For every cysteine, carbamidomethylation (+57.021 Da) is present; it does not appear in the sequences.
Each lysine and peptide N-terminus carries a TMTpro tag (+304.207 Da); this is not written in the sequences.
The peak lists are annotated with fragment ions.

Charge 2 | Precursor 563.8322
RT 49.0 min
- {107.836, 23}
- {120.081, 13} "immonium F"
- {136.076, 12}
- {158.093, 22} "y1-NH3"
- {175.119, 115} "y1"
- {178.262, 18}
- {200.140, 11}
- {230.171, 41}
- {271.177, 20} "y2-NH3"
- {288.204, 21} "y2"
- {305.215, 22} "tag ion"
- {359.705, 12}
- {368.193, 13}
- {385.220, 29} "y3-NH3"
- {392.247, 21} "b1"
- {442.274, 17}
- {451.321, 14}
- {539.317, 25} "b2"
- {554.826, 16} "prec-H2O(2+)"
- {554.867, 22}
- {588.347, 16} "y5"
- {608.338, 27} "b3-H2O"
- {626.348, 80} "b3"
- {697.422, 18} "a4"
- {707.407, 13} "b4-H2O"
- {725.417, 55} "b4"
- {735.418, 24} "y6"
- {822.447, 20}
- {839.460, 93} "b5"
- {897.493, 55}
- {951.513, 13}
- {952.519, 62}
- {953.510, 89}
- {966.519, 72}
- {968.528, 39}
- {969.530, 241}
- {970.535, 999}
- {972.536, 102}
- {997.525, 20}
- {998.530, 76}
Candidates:
- SFSVNLR, near certain
Modifications: only the fixed ones | Molecular formula: C44[13C]7H84N12[15N]2O14 | Theoretical neutral mass: 1125.6467 Da | Bond coverage: 6 of 6 | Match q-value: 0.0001 | Observed mass: 1125.650 Da

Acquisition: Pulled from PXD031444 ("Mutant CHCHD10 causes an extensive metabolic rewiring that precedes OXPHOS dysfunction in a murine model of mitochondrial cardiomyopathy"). Source organism: Mus musculus. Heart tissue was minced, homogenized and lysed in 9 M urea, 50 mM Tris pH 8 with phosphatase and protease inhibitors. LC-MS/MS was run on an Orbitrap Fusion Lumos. Experimental condition: material: heart. The protease here was trypsin. Acquisition: HCD on Orbitrap Fusion Lumos.